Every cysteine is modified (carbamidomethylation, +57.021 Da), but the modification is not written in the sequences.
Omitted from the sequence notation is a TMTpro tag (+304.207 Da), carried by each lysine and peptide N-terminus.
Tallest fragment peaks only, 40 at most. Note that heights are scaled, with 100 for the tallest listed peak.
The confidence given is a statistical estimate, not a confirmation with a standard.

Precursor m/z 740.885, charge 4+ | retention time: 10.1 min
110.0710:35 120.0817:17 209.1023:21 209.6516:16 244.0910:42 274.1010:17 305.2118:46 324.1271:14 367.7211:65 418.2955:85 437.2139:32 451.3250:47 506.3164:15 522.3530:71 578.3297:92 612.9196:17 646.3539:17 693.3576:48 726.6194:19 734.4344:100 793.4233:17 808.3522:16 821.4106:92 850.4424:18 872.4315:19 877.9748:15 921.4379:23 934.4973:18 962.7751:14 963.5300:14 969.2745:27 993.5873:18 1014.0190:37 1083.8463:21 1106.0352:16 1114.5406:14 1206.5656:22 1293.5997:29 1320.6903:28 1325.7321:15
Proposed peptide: ICDQISDAVLDAHLQQDPDAK (prob. 0.90)
Modifications: only the fixed ones
Theoretical neutral mass: 2959.5206 Da
Explained intensity: 68%
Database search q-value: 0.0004
Source protein: S-adenosylmethionine synthase isoform type-2 (MAT2A, P31153)
Precursor neutral mass: 2959.511 Da
Residues whose order the peaks leave open: S6-D17, P18-D19
Fragment assignments: y1 451.3250, y2 522.3530, y4 734.4344, y4++ 367.7211, y16++ 1014.0190, b1 418.2955, b2 578.3297, b3 693.3576, b4 821.4106, b5 934.4973, a4 793.4233, internal AH 209.1023, internal DQ 244.0910, internal SDA 274.1010, internal DAH 324.1271, internal LDAH 437.2139, H immonium 110.0710, cleaved tag 305.2118

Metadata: The origin of the sample is Homo sapiens. Sample details: run type: fraction series; material: spinal cord tissue; extract: high-pH reversed-phase peptide fraction; fraction: 62. Protein cleavage by trypsin. The spectra come from Orbitrap Astral, and fragmentation was by HCD.